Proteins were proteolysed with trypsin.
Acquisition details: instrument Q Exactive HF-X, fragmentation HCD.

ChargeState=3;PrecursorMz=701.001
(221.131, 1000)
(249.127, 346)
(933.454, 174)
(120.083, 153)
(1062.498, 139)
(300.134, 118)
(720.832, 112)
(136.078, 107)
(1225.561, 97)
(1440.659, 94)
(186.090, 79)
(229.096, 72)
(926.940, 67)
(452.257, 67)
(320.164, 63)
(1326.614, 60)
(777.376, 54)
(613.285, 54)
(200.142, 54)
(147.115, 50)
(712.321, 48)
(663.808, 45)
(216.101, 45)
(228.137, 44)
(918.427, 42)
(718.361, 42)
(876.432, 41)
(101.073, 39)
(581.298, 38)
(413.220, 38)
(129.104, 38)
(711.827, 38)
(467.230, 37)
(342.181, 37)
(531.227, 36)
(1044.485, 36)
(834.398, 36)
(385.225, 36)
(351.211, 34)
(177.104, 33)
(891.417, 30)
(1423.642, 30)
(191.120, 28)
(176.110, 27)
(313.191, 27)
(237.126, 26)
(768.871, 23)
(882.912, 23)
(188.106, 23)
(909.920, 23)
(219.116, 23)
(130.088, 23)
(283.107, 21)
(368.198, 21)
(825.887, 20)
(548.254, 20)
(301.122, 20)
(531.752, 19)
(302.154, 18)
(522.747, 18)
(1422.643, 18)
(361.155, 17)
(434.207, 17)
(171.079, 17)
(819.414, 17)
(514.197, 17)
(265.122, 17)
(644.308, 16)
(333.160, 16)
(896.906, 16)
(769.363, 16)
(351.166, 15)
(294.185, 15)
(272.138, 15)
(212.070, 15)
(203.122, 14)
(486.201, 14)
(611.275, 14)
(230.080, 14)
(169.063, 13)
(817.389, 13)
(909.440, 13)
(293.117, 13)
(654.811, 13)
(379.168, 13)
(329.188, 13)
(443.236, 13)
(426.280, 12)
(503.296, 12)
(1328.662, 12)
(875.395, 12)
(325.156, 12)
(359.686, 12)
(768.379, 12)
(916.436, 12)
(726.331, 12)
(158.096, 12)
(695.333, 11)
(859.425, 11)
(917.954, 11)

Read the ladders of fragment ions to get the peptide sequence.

The precursor at m/z 701.001 with charge 3+ has a neutral mass of 2099.981 Da.

The y ions, taken from the C-terminus, build up from water plus a proton (19.018):
y1 147.115: +128.097 = K
y2 294.185: +147.070 = F
y3 351.211: +57.026 = G
y4 452.257: +101.046 = T
y5 581.298: +129.041 = E
y6 718.361: +137.063 = H
y7 819.414: +101.053 = T
y? 933.454: +114.040 = a gap consistent with N, or G + G
y? 1062.498: +129.044 = E
y? 1326.614: +264.116 = a gap (could be T + Y, in either order)
y? 1440.659: +114.045 = N
Interval from the last y ion to the full peptide (MH+): 660.33 = a gap, not read here

b series | from N-terminus | start H+ (1.007):
b2 249.127: +248.120 = a gap (could be F + T, in either order)
b3 320.164: +71.037 = A
b4 434.207: +114.043 = N
b5 548.254: +114.047 = N
b? 876.432: +328.178 = a gap, not read here
b? 1225.561: +349.129 = a gap (could be W + Y, in either order)

Given the precursor mass, the b ion at 548.254 and the y ion at 1440.659 break bonds that are 113.08 apart: L/I
Given the precursor mass, the b ion at 876.432 and the y ion at 1326.614 break bonds that are 101.05 apart: T
Given the precursor mass, the b ion at 876.432 and the y ion at 1062.498 break bonds that are 163.07 apart: Y
Given the precursor mass, the b ion at 1225.561 and the y ion at 933.454 break bonds that are 57.02 apart: G
Given the precursor mass, the b ion at 1225.561 and the y ion at 819.414 break bonds that are 57.02 apart: G

What the steps support is (248.120 Da)ANNLNTYEGGTHETGFK; they leave the rest open. Each L may be isoleucine.

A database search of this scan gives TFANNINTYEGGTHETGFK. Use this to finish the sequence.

- TF: calculated 248.116, observed 248.120
Its calculated mass is 2099.955 Da, and the precursor gives 2099.981.

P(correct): 99%
Peak identities:
- 120.083: imm. F
- 129.104: y1-H2O+
- 130.088: y1-NH3+
- 136.078: imm. Y
- 147.115: y1+
- 176.110: y3++
- 186.090: internal AN
- 188.106: internal NT-CO
- 191.120: internal FA-CO
- 200.142: internal NI-CO
- 216.101: internal NT
- 219.116: internal FA
- 221.131: a2+
- 228.137: internal NI
- 229.096: internal NN
- 237.126: internal TY-CO
- 249.127: b2+
- 265.122: internal TY
- 293.117: internal YE
- 294.185: y2+
- 300.134: internal ANN
- 302.154: b3-H2O+
- 320.164: b3+
- 329.188: internal INT
- 333.160: internal FAN
- 342.181: internal NNI
- 351.211: y3+
- 359.686: y6++
- 361.155: internal NTY-H2O
- 379.168: internal NTY
- 413.220: internal ANNI
- 434.207: b4+
- 452.257: y4+
- 467.230: y9++
- 522.747: y10-H2O++
- 531.227: b5-NH3+
- 531.752: y10++
- 548.254: b5+
- 581.298: y5+
- 613.285: y11++
- 644.308: b6-NH3+
- 654.811: y12-H2O++
- 663.808: y12++
- 711.827: y13-H2O++
- 712.321: y13-NH3++
- 718.361: y6+
- 720.832: y13++
- 777.376: y14++
- 819.414: y7+
- 825.887: y15-NH3++
- 834.398: y15++
- 876.432: b8+
- 882.912: y16-NH3++
- 891.417: y16++
- 916.436: y9-NH3+
- 918.427: y17-NH3++
- 926.940: y17++
- 933.454: y9+
- 1044.485: y10-H2O+
- 1062.498: y10+
- 1225.561: b11+
- 1326.614: y12+
- 1422.643: y13-H2O+
- 1423.642: y13-NH3+
- 1440.659: y13+